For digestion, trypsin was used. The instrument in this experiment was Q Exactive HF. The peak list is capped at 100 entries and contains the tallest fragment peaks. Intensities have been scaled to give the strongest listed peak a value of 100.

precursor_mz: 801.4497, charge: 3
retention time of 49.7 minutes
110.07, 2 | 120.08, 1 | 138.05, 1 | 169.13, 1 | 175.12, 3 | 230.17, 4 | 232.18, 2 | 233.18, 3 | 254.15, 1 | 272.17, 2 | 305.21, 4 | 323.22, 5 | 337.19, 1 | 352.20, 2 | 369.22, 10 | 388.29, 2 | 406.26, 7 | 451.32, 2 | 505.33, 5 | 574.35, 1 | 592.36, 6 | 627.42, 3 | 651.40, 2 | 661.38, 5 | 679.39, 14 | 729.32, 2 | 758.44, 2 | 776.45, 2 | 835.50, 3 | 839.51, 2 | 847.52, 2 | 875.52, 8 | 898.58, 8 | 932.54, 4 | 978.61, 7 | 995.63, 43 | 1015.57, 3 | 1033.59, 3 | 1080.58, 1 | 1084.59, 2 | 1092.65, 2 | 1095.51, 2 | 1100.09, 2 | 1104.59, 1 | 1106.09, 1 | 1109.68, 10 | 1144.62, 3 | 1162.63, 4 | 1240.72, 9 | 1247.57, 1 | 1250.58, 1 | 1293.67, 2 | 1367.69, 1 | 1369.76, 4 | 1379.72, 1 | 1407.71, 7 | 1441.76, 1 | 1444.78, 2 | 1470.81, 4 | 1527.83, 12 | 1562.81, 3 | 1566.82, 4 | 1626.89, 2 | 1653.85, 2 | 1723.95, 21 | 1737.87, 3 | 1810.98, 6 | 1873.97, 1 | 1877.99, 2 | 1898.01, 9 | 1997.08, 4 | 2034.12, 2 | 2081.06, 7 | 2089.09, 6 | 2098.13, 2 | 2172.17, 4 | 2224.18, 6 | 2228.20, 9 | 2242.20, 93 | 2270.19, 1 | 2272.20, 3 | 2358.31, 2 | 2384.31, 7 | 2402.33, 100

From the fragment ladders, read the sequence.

Neutral mass 2401.327 Da (precursor m/z 801.4497, 3+).

y-ion series, C-terminus onward, starting at 19.018 (water plus a proton):
y1 175.12: +156.10 = R
y2 272.17: +97.05 = P
y3 369.22: +97.05 = P
y5 898.58: +529.36 = tentatively K(+304.21) + P, order unknown
y6 995.63: +97.05 = P
y7 1109.68: +114.05 = N
y8 1240.72: +131.04 = M
y9 1369.76: +129.04 = E
y10 1470.81: +101.05 = T
y11 1527.83: +57.02 = G
y12 1626.89: +99.06 = V
y13 1723.95: +97.06 = P
y14 1810.98: +87.03 = S
y15 1898.01: +87.03 = S
y16 1997.08: +99.07 = V
Whole peptide (MH+) minus the last y ion: 405.25 = T with the terminal +304.21

We read the b series from the N-terminus, starting from a proton (1.007):
b1 406.26: +405.25 = T with the terminal +304.21
b2 505.33: +99.07 = V
b3 592.36: +87.03 = S
b4 679.39: +87.03 = S
b5 776.45: +97.06 = P
b6 875.52: +99.07 = V
b7 932.54: +57.02 = G
b8 1033.59: +101.05 = T
b9 1162.63: +129.04 = E
b10 1293.67: +131.04 = M
b11 1407.71: +114.04 = N
b? 2034.12: +626.41 = residues left unassigned
Step from the final b ion to the whole peptide (MH+ - H2O): 350.20 = residues left unassigned

Result: [TMTpro]-TVSSPVGTEMNP[gap 529.36]PPR, incomplete where a mass is shown.

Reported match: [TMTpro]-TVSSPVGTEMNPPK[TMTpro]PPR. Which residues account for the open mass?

529.36 = PK[TMTpro] (calculated 529.355)
Total: 2401.328 Da calculated, 2401.327 Da from the precursor.

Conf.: confident, 99%
Assignments: [(175.12, "y1"), (254.15, "internal-PVG"), (272.17, "y2"), (305.21, "whole tag"), (352.20, "y3-NH3"), (369.22, "y3"), (406.26, "b1"), (505.33, "b2"), (574.35, "b3-H2O"), (592.36, "b3"), (627.42, "internal-PPK[TMTpro]"), (651.40, "a4"), (661.38, "b4-H2O"), (679.39, "b4"), (758.44, "b5-H2O"), (776.45, "b5"), (847.52, "a6"), (875.52, "b6"), (898.58, "y5"), (932.54, "b7"), (978.61, "y6-NH3"), (995.63, "y6"), (1015.57, "b8-H2O"), (1033.59, "b8"), (1092.65, "y7-NH3"), (1106.09, "b16-NH3 2+"), (1109.68, "y7"), (1144.62, "b9-H2O"), (1162.63, "b9"), (1240.72, "y8"), (1293.67, "b10"), (1369.76, "y9"), (1379.72, "a11"), (1407.71, "b11"), (1470.81, "y10"), (1527.83, "y11"), (1626.89, "y12"), (1723.95, "y13"), (1810.98, "y14"), (1898.01, "y15"), (1997.08, "y16"), (2034.12, "b14"), (2402.33, "p")]